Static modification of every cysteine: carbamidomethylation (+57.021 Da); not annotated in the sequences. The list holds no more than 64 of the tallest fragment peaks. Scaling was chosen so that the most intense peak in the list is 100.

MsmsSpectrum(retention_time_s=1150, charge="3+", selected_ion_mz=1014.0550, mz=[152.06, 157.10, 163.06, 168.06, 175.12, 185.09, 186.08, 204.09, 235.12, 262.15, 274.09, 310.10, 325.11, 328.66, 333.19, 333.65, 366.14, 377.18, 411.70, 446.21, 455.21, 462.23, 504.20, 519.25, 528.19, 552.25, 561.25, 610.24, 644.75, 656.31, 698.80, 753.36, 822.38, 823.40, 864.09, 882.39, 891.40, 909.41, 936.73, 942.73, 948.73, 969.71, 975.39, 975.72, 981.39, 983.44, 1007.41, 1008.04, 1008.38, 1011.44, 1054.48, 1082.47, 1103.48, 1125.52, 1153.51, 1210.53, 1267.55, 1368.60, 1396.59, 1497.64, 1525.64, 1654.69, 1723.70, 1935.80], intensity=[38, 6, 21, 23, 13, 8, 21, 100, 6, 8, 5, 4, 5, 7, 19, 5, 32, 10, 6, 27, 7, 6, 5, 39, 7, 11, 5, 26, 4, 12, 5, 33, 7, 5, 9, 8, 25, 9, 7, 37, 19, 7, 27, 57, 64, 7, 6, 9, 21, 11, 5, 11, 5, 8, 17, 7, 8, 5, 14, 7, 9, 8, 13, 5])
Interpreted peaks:
981.39 parent-H3PO4+++
519.25 y5+
610.24 y11++
1008.38 parent-NH3+++
333.19 y3+
1153.51 b11+
1396.59 b14+
175.12 y1+
1723.70 b17-H3PO4+
656.31 y6+
1011.44 b9+
1082.47 b10+
1008.04 parent-H2O+++
1525.64 b15+
909.41 y9-H3PO4+
1654.69 b16+
1125.52 a11+
185.09 b2+
1267.55 b13+
262.15 y2+
882.39 b8+
328.66 y6++
1210.53 b12+
455.21 y9-H3PO4++
822.38 y8-H3PO4+
1497.64 a15+
983.44 a9+
411.70 y8-H3PO4++
235.12 PH internal
462.23 y4+
157.10 a2+
1054.48 a10+
1368.60 a14+
698.80 b14++
561.25 y11-H3PO4++
504.20 y9++
644.75 y12-H3PO4++
Proposed sequence: SPEGPREEEAAGGEEES(ph)PDSS(ph)PHGEASR
Certainty: almost certain, 98%
Modifications: phosphorylation on S17 and phosphorylation on S21; Formula: C114H176N36O58P2; Bond coverage: 18 of 27; Neutral mass: 3039.143 Da

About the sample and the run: Protein digestion was performed with trypsin. Fragmented using HCD.